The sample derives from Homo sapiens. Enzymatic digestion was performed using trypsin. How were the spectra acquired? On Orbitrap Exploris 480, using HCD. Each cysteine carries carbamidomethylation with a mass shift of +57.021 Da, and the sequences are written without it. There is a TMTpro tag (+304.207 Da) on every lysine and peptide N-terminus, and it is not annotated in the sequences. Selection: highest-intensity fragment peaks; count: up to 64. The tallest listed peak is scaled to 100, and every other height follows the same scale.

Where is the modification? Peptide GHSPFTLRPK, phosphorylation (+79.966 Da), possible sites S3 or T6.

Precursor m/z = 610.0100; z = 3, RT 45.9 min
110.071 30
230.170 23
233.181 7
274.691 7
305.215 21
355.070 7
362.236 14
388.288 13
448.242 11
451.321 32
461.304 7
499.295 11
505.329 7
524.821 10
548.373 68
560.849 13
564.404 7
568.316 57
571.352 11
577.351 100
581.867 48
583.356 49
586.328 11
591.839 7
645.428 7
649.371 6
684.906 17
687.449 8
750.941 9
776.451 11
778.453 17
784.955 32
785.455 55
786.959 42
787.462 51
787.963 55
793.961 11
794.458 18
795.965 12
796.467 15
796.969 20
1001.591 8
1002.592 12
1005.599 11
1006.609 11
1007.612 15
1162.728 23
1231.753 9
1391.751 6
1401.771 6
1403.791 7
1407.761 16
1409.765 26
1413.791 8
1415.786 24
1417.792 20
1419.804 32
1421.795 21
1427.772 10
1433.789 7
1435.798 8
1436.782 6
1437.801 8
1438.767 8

What is seen for y7^2+ at 581.867 and y7 at 1162.728 fits S3 and does not fit T6. S3 bears the modification, and the peptide is GHS[Phospho]PFTLRPK.

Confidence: confident, 99%
Annotation: {"577.35": "p-H3PO4^3+", "548.37": "y2", "568.32": "b3-H3PO4", "581.87": "y7^2+", "451.32": "y1", "110.07": "imm H", "1162.73": "y7", "305.22": "whole tag", "684.91": "y9-H3PO4^2+", "362.24": "b1", "499.30": "b2", "1231.75": "y8-H3PO4", "687.45": "y3-NH3", "274.69": "y2^2+", "591.84": "b8-H3PO4^2+"}